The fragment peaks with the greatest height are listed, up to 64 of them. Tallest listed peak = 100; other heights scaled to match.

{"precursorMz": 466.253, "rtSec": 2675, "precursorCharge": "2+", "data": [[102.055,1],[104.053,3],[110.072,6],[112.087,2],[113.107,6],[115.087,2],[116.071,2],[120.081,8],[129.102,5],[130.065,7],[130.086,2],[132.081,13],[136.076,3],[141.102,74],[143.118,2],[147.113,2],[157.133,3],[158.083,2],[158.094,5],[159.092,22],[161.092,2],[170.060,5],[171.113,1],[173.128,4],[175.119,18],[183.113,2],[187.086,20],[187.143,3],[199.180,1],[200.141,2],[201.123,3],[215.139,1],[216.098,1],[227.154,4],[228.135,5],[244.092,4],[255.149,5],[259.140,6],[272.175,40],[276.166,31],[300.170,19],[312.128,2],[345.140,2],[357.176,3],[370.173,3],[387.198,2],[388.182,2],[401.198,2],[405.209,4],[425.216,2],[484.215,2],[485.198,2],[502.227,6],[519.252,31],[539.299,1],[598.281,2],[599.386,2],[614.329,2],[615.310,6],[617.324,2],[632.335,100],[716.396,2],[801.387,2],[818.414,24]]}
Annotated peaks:
y1 +R	175.119
y2 +T	276.166
y3 +E	405.209
y4 +N	519.252
y5 +L	632.335
y6 +W	818.414
b2 +LW	300.170
y1-NH3	158.094
y2-NH3	259.140
y3-H2O	387.198
y3-NH3	388.182
y4-NH3	502.227
y5-H2O	614.329
y5-NH3	615.310
y6-NH3	801.387
y6-NH3++	401.198
a2	272.175
int. LN-CO	200.141
int. NE-CO	216.098
int. LN	228.135
int. NE	244.092
int. NET	345.140
int. LNE	357.176
Imm-E	102.055
Imm-R-NH3	112.087
Imm-W	159.092
Potential peptides:
1) LWLNETR	0.99
Mods: none; Elemental formula: C42H66N12O12; Monoisotopic mass: 930.4923 Da; Explained intensity: 62%; Bonds covered: 6 of 6; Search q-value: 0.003; Protein: High mobility group protein Z (HmgZ, Q06943); Precursor neutral mass: 930.491 Da; Cleavage: one end was not made by the enzyme; Order taken from the database: none

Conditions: The biological material was derived from Drosophila melanogaster. The peptides result from digestion with trypsin. Acquisition: HCD on Q Exactive.